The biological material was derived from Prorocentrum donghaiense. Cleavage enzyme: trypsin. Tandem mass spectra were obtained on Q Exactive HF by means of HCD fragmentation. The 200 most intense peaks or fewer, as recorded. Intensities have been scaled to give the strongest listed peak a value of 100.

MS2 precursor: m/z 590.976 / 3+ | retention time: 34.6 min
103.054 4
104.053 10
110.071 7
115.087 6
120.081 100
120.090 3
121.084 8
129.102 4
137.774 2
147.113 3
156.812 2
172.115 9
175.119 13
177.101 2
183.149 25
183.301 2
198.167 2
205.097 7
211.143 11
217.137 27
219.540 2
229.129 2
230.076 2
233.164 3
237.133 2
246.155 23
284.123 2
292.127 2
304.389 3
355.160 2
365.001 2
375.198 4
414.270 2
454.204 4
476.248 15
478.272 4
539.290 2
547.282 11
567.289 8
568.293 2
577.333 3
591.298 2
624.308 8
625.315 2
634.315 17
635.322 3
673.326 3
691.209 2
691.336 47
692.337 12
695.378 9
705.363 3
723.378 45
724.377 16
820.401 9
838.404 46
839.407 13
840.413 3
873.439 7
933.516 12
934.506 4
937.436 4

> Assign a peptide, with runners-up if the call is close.
AGSTHLGVPIFGSATEAR (confidence 0.99)

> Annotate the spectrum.
y1 = 175.119; y2 = 246.155; y3 = 375.198; y4 = 476.248; y5 = 547.282; y6 = 634.315; y7 = 691.336; y8 = 838.404; b5 = 454.204; b6 = 567.289; b7 = 624.308; b8 = 723.378; b10 = 933.516; y2-NH3 = 229.129; y7-H2O = 673.326; y8-H2O = 820.401; b8-H2O = 705.363; a6 = 539.290; a8 = 695.378; internal FG-CO = 177.101; internal PI-CO = 183.149; internal FG = 205.097; internal PI = 211.143; internal FGS = 292.127; immonium H = 110.071; immonium F = 120.081; immonium F iso1 = 121.084; b6 iso1 = 568.293; b7 iso1 = 625.315; y6 iso1 = 635.322; y7 iso1 = 692.337; b8 iso1 = 724.377; y8 iso1 = 839.407; y8 iso2 = 840.413

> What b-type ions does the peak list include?
b5, b6, b7, b8 and b10.

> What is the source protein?
CoA-binding domain-containing protein (PCOR1329_LOCUS10561, A0ABN9QFB8, Prorocentrum cordatum), residues 66 to 83.